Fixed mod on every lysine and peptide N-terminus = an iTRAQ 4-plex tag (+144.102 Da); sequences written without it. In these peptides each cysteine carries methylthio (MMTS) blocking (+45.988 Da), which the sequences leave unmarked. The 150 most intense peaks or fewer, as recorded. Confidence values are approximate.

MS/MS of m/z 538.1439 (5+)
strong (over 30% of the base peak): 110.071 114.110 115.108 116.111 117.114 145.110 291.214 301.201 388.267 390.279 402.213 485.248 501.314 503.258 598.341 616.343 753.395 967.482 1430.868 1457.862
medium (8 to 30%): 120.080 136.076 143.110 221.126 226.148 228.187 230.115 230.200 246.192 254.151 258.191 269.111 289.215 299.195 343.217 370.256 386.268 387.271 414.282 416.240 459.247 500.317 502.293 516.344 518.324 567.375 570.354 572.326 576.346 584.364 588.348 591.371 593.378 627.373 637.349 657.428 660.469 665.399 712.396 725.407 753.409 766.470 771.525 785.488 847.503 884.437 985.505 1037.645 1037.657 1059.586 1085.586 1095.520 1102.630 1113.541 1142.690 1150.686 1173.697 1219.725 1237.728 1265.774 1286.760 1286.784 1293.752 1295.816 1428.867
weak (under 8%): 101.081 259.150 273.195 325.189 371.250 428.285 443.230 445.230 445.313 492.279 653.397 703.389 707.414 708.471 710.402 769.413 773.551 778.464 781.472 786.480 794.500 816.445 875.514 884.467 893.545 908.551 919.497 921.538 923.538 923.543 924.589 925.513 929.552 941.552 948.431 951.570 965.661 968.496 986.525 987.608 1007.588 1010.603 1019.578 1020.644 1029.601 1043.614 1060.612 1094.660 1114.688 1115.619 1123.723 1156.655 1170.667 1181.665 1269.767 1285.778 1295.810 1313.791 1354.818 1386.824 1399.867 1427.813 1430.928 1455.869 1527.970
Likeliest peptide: ILGRPIKDGGYIAGTIIKPK (90%)
Monoisotopic mass: 2685.6756 Da
Precursor mass error: +2.8 ppm
Intensity explained: 29%
Cleavages seen: 7 of 19
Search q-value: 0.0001
Measured neutral mass: 2685.683 Da
Peaks accounted for:
y1+ 291.214
y2+ 388.267
y3+ 660.469
y4+ 773.551
b1+ 258.191
b10+ 1295.816
b12++ 786.480
y2-H2O+ 370.256
y11-H2O+ 1430.868
b4-NH3+ 567.375
a1+ 230.200
immonium Y 136.076
tag ion 145.110
reporter 114.110
reporter 115.108
reporter 116.111
reporter 117.114
Probable co-eluting peptide: AADTLHMTQPAVTFQVK (4+), giving b3+ 402.213, b4+ 503.258, b5+ 616.343, b7+ 884.437, b9+ 1113.541

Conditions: Material from Acidithiobacillus ferrooxidans ATCC 53993 was analysed. Sample details: strain: ATCC 53993; material: cells; itraq mix: control (114), adapted to 100 mM CdSO4 (115), 60 min shock in 75 mM CdSO4 (116). Digestion: trypsin. The spectra were recorded on TripleTOF 5600.